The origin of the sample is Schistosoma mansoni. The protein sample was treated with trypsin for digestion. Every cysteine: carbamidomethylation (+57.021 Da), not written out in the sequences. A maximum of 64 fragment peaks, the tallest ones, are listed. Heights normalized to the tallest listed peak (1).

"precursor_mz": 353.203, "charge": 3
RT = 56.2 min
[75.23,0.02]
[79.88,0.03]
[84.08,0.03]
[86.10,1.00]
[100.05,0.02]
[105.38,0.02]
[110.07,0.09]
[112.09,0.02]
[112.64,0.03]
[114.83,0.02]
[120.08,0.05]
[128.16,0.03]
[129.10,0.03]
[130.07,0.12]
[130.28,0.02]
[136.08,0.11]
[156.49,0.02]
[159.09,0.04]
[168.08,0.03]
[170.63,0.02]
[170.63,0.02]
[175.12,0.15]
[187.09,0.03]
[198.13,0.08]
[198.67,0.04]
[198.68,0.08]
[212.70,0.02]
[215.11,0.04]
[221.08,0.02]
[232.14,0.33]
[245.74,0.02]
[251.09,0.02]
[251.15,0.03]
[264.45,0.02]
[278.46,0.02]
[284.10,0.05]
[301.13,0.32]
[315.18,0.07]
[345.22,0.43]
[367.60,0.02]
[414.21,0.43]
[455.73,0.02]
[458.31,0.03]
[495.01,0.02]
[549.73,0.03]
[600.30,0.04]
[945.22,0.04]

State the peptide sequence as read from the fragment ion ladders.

Since the precursor at m/z 353.203 has charge 3+, its neutral mass is 1056.587 Da.

Starting from water plus a proton (19.018), the y series reads from the C-terminus:
y1 175.12: +156.10 = R
y2 232.14: +57.02 = G
y3 345.22: +113.08 = L/I
y4 458.31: +113.09 = L/I
What is left from the last y ion to MH+: 599.28 = residues left unassigned

For the b series, read from the N-terminus and start from a proton (1.007):
b2 301.13: +300.12 = perhaps H + Y, or N + W (order unknown)
b3 414.21: +113.08 = L/I
b4 600.30: +186.09 = W

Together the steps give (300.12 Da)LWLLGR, with each open stretch written as its mass. Each L may be isoleucine.

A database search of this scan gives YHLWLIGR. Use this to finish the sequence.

- YH: calculated 300.122, observed 300.12
Total: 1056.587 Da calculated, 1056.587 Da from the precursor.

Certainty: very high
Marked peaks:
mz,ion
175.12,y1
232.14,y2
345.22,y3
458.31,y4
301.13,b2
414.21,b3
600.30,b4
215.11,y2-NH3
251.15,int(HL)
86.10,Imm-L/I
110.07,Imm-H
112.09,Imm-R-NH3
136.08,Imm-Y
159.09,Imm-W